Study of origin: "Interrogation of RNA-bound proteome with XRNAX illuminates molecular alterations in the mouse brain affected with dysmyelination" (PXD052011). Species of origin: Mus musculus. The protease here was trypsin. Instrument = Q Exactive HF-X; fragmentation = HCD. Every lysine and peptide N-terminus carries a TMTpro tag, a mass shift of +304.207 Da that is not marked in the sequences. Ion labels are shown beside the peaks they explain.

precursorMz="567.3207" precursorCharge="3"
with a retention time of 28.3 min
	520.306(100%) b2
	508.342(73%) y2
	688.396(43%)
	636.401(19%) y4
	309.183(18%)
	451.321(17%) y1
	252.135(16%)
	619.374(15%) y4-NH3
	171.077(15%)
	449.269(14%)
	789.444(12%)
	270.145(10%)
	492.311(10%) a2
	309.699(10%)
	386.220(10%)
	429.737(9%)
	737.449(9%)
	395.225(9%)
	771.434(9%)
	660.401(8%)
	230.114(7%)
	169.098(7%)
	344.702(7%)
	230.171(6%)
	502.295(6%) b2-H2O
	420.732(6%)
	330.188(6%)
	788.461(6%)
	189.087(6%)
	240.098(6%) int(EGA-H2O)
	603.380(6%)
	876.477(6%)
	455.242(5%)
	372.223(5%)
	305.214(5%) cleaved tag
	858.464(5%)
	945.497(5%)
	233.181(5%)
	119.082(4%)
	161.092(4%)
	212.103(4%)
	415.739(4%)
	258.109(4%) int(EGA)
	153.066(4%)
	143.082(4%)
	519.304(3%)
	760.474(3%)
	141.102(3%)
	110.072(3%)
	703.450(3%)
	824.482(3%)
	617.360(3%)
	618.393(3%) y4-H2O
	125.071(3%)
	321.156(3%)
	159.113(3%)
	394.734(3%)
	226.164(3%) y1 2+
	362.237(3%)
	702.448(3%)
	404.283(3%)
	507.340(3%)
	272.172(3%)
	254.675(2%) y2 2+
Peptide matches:
  QSLSQSEGAGK, probability 0.80